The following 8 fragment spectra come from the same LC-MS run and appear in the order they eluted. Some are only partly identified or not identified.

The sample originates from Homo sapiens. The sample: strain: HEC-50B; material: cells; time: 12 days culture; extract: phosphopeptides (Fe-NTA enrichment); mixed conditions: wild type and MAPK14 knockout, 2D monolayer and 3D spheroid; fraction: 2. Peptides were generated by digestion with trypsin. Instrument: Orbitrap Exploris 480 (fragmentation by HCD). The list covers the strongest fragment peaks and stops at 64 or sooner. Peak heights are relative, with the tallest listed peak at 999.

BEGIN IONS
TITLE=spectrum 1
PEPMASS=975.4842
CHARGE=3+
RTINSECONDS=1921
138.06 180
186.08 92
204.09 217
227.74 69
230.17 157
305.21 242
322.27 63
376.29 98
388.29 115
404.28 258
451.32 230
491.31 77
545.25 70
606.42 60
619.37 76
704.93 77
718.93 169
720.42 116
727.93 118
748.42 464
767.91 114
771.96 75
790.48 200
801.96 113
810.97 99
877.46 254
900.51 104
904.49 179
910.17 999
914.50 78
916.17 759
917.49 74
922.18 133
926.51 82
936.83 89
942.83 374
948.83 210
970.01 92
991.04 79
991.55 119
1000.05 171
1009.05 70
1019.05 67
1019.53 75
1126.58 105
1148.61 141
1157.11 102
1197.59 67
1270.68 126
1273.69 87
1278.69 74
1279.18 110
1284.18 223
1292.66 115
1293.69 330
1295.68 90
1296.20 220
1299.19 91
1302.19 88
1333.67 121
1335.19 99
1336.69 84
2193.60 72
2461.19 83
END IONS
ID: [TMTpro]-VSAGEPGSHPS[Phospho]PAPRRS[Phospho]PAGNK[TMTpro]
Posterior probability: 75%
Close rivals: [TMTpro]-VSAGEPGS[Phospho]HPSPAPRRS[Phospho]PAGNK[TMTpro] (confidence 15%)
The site of the modification is ambiguous.
Fragment assignments, assuming the first: [(451.32, "y1"), (790.48, "y5"), (767.91, "y11^2"), (404.28, "b1"), (491.31, "b2"), (619.37, "b4"), (748.42, "b5"), (1126.58, "b9"), (718.93, "y11-98^2"), (1292.66, "b11-98"), (376.29, "a1"), (720.42, "a5"), (942.83, "parent-98^3"), (305.21, "intact tag")]

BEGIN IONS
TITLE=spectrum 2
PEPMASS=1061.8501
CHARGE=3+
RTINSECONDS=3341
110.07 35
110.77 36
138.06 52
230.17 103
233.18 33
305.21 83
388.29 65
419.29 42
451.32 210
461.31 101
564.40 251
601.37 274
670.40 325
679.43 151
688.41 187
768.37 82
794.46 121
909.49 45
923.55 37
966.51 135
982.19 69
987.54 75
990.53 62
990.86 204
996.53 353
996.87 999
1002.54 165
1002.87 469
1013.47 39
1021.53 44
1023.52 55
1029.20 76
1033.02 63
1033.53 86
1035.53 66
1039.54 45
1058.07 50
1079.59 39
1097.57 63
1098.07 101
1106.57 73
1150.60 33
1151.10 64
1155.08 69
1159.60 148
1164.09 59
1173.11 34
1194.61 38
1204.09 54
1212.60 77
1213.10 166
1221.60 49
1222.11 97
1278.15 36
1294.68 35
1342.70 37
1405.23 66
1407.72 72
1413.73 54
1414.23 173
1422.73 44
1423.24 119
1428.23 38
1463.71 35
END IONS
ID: [TMTpro]-RGT[Phospho]S[Phospho]PRPPEGGLGYSQLGDDDLK[TMTpro]
Posterior probability: 55%
Close rivals: [TMTpro]-RGTS[Phospho]PRPPEGGLGYS[Phospho]QLGDDDLK[TMTpro] (confidence 25%); [TMTpro]-RGTS[Phospho]PRPPEGGLGY[Phospho]SQLGDDDLK[TMTpro] (confidence 10%)
The site of the modification is ambiguous.
Fragment assignments, assuming the first: [(451.32, "y1"), (564.40, "y2"), (679.43, "y3"), (794.46, "y4"), (909.49, "y5"), (966.51, "y6"), (1079.59, "y7"), (1294.68, "y9"), (1033.02, "y17^2"), (1159.60, "y19^2"), (461.31, "b1"), (1150.60, "y19-18^2"), (601.37, "b3-98"), (768.37, "b4-98"), (1021.53, "b6-98"), (1029.20, "parent-98^3"), (305.21, "intact tag"), (1033.53, "y17^2 M+1"), (1151.10, "y19-18^2 M+1")]

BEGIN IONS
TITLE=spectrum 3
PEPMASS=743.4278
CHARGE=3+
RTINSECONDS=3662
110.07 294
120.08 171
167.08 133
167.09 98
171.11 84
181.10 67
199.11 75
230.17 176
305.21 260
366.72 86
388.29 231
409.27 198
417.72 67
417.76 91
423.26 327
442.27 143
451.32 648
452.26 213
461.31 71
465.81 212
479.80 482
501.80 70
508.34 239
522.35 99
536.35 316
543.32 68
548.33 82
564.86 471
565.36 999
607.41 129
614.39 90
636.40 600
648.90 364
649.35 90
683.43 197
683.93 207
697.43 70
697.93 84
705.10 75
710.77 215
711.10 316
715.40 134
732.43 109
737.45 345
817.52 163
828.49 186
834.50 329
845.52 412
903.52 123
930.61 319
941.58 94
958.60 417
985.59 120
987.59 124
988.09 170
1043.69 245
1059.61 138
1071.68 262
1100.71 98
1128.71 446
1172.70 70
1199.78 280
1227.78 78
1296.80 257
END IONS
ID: [TMTpro]-REAALILGVS[Phospho]PTANK[TMTpro]
Posterior probability: 99%
Close rivals: nothing close
Fragment assignments: [(451.32, "y1"), (565.36, "y2"), (636.40, "y3"), (737.45, "y4"), (834.50, "y5"), (417.76, "y5^2"), (732.43, "b4"), (366.72, "b4^2"), (845.52, "b5"), (423.26, "b5^2"), (958.60, "b6"), (479.80, "b6^2"), (1071.68, "b7"), (536.35, "b7^2"), (1128.71, "b8"), (564.86, "b8^2"), (1227.78, "b9"), (614.39, "b9^2"), (548.33, "y2-17"), (903.52, "y6-98"), (452.26, "y6-98^2"), (501.80, "y7-98^2"), (1059.61, "y8-98"), (1172.70, "y9-98"), (715.40, "b4-17"), (828.49, "b5-17"), (941.58, "b6-17"), (1296.80, "b10-98"), (648.90, "b10-98^2"), (697.43, "b11-98^2"), (817.52, "a5"), (930.61, "a6"), (1043.69, "a7"), (1100.71, "a8"), (1199.78, "a9"), (710.77, "parent-98^3"), (171.11, "int. LG"), (181.10, "int. PT-18"), (199.11, "int. PT"), (305.21, "intact tag"), (697.93, "b11-98^2 M+1"), (711.10, "parent-98^3 M+1")]

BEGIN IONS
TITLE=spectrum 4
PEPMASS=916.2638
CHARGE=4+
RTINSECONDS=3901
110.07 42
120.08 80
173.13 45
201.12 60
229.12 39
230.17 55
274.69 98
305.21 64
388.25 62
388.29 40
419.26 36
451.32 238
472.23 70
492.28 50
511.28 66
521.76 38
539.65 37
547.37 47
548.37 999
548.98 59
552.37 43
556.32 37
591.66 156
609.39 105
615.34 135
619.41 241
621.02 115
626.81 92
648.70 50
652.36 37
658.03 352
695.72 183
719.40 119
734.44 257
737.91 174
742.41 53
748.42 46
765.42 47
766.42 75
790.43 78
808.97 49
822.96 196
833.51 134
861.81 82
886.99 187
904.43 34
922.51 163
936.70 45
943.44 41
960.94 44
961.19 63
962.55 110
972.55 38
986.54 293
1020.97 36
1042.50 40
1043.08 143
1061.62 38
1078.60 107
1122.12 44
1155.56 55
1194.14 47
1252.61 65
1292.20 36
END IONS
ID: [TMTpro]-NHEEEVK[TMTpro]GLQAQIASSGLTVEVDAPK[TMTpro]
Posterior probability: 99%
Close rivals: nothing close
Fragment assignments: [(451.32, "y1"), (548.37, "y2"), (274.69, "y2^2"), (619.41, "y3"), (734.44, "y4"), (833.51, "y5"), (962.55, "y6"), (1061.62, "y7"), (419.26, "b1"), (556.32, "b2"), (943.44, "b5"), (472.23, "b5^2"), (521.76, "b6^2"), (737.91, "b7^2"), (492.28, "b7^3"), (766.42, "b8^2"), (511.28, "b8^3"), (822.96, "b9^2"), (548.98, "b9^3"), (886.99, "b10^2"), (591.66, "b10^3"), (922.51, "b11^2"), (615.34, "b11^3"), (986.54, "b12^2"), (658.03, "b12^3"), (1043.08, "b13^2"), (695.72, "b13^3"), (1078.60, "b14^2"), (719.40, "b14^3"), (1122.12, "b15^2"), (748.42, "b15^3"), (1194.14, "b17^2"), (1292.20, "b19-18^2"), (173.13, "int. TV-28"), (201.12, "int. TV"), (229.12, "int. EV"), (110.07, "immonium H"), (305.21, "intact tag")]

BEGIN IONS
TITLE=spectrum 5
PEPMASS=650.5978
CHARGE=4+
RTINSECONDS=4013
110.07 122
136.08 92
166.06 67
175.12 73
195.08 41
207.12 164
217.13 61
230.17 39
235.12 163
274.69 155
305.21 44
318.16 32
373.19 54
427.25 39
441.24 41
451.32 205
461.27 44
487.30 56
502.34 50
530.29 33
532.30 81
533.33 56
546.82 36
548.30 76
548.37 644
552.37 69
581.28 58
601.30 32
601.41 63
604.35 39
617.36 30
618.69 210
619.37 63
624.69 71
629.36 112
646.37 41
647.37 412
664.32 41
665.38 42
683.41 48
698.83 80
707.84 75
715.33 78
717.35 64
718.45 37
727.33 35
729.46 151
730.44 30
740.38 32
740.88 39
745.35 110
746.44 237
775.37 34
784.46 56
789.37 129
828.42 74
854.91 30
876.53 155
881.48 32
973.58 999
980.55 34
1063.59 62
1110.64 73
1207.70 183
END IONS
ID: [TMTpro]-LDNVPHT[Phospho]PSSYIETLPK[TMTpro]
Posterior probability: 95%
Close rivals: nothing close
Fragment assignments: [(451.32, "y1"), (548.37, "y2"), (274.69, "y2^2"), (533.33, "b2"), (647.37, "b3"), (746.44, "b4"), (980.55, "b6"), (581.28, "b7^2"), (854.91, "b12^2"), (629.36, "b3-18"), (1063.59, "b7-98"), (532.30, "b7-98^2"), (664.32, "b9-18^2"), (707.84, "b10-18^2"), (789.37, "b11-18^2"), (619.37, "a3"), (110.07, "immonium H"), (136.08, "immonium Y"), (305.21, "intact tag")]

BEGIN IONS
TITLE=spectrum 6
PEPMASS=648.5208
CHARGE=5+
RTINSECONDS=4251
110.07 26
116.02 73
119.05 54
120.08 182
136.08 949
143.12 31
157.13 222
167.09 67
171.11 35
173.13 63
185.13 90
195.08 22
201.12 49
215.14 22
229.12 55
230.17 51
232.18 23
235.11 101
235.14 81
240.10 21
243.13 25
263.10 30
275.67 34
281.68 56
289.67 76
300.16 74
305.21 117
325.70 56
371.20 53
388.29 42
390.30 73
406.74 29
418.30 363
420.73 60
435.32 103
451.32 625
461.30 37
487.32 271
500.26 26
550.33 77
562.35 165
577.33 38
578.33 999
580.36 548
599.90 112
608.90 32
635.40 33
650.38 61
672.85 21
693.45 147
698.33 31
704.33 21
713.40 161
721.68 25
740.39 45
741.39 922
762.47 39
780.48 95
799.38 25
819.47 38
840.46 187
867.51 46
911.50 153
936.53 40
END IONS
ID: [TMTpro]-LC[Carbamidomethyl]YVALDFEQEMATAASS[Phospho]SSLEK[TMTpro]
Posterior probability: 65%
Close rivals: [TMTpro]-LC[Carbamidomethyl]YVALDFEQEMATAAS[Phospho]SSSLEK[TMTpro] (confidence 15%); [TMTpro]-LC[Carbamidomethyl]YVALDFEQEMAT[Phospho]AASSSSLEK[TMTpro] (confidence 5%)
The site of the modification is ambiguous.
Fragment assignments, assuming the first: [(451.32, "y1"), (580.36, "y2"), (693.45, "y3"), (780.48, "y4"), (867.51, "y5"), (418.30, "b1"), (578.33, "b2"), (741.39, "b3"), (840.46, "b4"), (911.50, "b5"), (562.35, "y2-18"), (281.68, "y2-18^2"), (762.47, "y4-18"), (936.53, "y6-98"), (390.30, "a1"), (550.33, "a2"), (713.40, "a3"), (143.12, "int. VA-28"), (157.13, "int. AL-28"), (171.11, "int. VA"), (173.13, "int. SL-28"), (185.13, "int. AL"), (201.12, "int. SL"), (215.14, "int. LE-28"), (229.12, "int. LD"), (235.11, "int. DF-28"), (243.13, "int. LE"), (263.10, "int. DF"), (300.16, "int. ALD"), (120.08, "immonium F"), (136.08, "immonium Y"), (305.21, "intact tag")]

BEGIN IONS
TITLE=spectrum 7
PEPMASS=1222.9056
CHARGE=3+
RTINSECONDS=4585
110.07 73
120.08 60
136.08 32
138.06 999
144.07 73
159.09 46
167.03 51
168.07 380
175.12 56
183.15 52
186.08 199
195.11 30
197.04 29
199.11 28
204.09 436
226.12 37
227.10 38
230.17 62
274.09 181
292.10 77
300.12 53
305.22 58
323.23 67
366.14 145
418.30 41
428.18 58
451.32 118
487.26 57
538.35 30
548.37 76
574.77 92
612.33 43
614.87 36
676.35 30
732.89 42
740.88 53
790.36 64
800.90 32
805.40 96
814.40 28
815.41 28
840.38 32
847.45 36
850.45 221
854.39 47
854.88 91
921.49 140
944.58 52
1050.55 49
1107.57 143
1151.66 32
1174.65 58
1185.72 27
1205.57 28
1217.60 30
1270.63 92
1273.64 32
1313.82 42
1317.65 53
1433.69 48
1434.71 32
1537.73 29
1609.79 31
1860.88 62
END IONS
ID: [TMTpro]-LRS[Phospho]YEDMIGEEVPSDQYYWAPLAQHER
Posterior probability: 90%
Close rivals: nothing close
Fragment assignments: [(175.12, "y1"), (850.45, "y7"), (921.49, "y8"), (1107.57, "y9"), (1270.63, "y10"), (1433.69, "y11"), (1860.88, "y15"), (418.30, "b1"), (574.77, "b6^2"), (854.39, "b11^2"), (1050.55, "b6-98"), (676.35, "b9-98^2"), (740.88, "b10-98^2"), (1609.79, "b11-98"), (805.40, "b11-98^2"), (300.12, "int. PSD"), (428.18, "int. PSDQ"), (110.07, "immonium H"), (136.08, "immonium Y"), (159.09, "immonium W"), (305.22, "intact tag"), (854.88, "b11^2 M+1")]

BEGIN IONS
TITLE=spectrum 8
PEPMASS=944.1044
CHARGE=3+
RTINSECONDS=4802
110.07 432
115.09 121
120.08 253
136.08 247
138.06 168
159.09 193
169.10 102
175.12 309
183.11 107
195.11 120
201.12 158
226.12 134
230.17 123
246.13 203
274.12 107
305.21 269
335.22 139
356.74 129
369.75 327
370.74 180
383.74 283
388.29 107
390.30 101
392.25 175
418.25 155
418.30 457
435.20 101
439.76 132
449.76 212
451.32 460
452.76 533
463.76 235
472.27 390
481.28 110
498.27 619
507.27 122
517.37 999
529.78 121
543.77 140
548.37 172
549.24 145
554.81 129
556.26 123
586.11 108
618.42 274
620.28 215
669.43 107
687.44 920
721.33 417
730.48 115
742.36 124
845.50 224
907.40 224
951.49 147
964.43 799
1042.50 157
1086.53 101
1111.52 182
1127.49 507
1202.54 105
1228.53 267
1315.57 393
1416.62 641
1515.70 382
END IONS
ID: [TMTpro]-LVTS[Phospho]PC[Carbamidomethyl]C[Carbamidomethyl]IVTSTYGWTANMER
Posterior probability: 99%
Close rivals: nothing close
Fragment assignments: [(175.12, "y1"), (435.20, "y3"), (549.24, "y4"), (620.28, "y5"), (721.33, "y6"), (907.40, "y7"), (964.43, "y8"), (1127.49, "y9"), (1228.53, "y10"), (1315.57, "y11"), (1416.62, "y12"), (1515.70, "y13"), (418.30, "b1"), (517.37, "b2"), (618.42, "b3"), (1042.50, "b6"), (1202.54, "b7"), (687.44, "b4-98"), (390.30, "a1"), (183.11, "int. VT-18"), (201.12, "int. VT"), (246.13, "int. C[Carbamidomethyl]I-28"), (274.12, "int. C[Carbamidomethyl]I"), (136.08, "immonium Y"), (159.09, "immonium W"), (305.21, "intact tag")]